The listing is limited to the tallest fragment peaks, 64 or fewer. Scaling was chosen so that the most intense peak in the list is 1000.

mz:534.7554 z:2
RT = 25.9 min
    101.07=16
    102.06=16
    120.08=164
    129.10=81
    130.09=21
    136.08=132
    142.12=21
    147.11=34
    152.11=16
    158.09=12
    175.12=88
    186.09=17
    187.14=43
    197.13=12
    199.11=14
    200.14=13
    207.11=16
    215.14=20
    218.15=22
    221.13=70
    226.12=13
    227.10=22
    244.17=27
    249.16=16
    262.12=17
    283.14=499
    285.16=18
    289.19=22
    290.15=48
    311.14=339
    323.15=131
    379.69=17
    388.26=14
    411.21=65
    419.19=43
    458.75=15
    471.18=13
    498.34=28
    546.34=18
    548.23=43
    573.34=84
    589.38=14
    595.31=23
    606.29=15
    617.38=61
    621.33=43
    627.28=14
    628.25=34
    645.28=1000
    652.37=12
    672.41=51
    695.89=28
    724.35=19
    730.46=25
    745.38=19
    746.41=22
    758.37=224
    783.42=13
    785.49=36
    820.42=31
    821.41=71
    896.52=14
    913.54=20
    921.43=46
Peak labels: 175.12 (y1 +R) | 290.15 (y2 +D) | 419.19 (y3 +E) | 548.23 (y4 +E) | 645.28 (y5 +P) | 323.15 (y5²⁺) | 758.37 (y6 +I) | 379.69 (y6²⁺) | 921.43 (y7 +Y) | 311.14 (b2 +FY) | 158.09 (y1-NH3) | 627.28 (y5-H2O) | 628.25 (y5-NH3) | 283.14 (a2) | 199.11 (internal PE-CO) | 227.10 (internal PE) | 471.18 (internal PEED) | 102.06 (imm. E) | 120.08 (imm. F) | 136.08 (imm. Y)
Likeliest peptide: FYIPEEDR, 99%
Theoretical neutral mass: 1067.4924 Da
Protein: Large ribosomal subunit protein bL28 (rpmB, F0R9J4)
Residues: 38-45
Organism: Cellulophaga lytica
Measured neutral mass: 1067.496 Da
Probably co-isolated: LTSFDKQLVGQVAAK (3+), giving 147.11 (y1) | 215.14 (b2) | 218.15 (y2) | 289.19 (y3) | 388.26 (y4) | 573.34 (y6) | 672.41 (y7) | 785.49 (y8) | 820.42 (b7) | 913.54 (y9)

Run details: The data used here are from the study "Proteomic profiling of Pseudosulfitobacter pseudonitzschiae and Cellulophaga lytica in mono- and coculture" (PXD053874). Organisms in this study: Cellulophaga lytica and Pseudosulfitobacter pseudonitzschiae. Experimental condition: material: cells from agar colonies; medium: RMAR agar (1.2% agar). The proteins underwent trypsin digestion. Run on Orbitrap Exploris 480, fragmented with HCD.